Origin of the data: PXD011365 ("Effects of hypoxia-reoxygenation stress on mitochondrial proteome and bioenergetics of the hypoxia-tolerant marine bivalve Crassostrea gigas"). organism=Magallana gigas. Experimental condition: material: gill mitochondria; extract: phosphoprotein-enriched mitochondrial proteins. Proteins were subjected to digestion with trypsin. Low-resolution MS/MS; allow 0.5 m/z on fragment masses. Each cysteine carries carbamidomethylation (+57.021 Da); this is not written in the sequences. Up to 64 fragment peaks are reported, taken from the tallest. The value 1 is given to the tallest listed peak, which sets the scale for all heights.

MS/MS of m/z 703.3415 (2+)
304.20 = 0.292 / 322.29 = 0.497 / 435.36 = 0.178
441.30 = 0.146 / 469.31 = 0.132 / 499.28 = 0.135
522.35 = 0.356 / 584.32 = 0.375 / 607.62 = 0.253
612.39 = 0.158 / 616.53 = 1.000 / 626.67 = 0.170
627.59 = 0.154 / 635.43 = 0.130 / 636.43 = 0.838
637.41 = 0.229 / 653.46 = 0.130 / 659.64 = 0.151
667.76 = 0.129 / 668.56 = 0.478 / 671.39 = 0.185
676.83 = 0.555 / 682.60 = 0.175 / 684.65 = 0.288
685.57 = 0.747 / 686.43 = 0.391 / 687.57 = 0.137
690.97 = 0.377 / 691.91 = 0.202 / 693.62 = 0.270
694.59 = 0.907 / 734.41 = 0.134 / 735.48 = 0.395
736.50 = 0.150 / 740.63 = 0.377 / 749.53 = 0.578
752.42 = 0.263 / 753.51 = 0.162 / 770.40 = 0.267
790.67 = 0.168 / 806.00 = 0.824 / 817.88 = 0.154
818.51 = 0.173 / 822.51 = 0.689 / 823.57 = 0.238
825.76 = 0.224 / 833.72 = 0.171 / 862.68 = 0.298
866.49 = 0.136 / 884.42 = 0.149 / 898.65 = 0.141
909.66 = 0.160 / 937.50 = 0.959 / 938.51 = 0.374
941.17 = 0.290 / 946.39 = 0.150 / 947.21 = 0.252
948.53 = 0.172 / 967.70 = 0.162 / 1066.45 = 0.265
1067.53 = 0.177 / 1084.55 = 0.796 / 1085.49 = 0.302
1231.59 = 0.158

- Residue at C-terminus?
  R, that is, arginine.

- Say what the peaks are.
  y2 = 322.29, y3 = 435.36, y4 = 522.35, y5 = 637.41, y8 = 937.50, y9 = 1084.55, y10^2+ = 616.53, b8 = 884.42, b7-NH3 = 752.42, b8-H2O = 866.49, a4 = 441.30, b3-H2O or y2-H2O = 304.20, b4 or y8^2+ = 469.31, b11 or y10 = 1231.59, precursor-H2O^2+ = 694.59, b7-NH3 isotope = 753.51, y8 isotope = 938.51, y9 isotope = 1085.49

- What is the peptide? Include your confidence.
  1. SSFFNSVDSIFR - secure

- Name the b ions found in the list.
  b8.

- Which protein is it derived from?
  TLDc domain-containing protein (A0A8W8M6I9), residues 230 to 241; the same sequence is also encoded elsewhere (other genes: 8).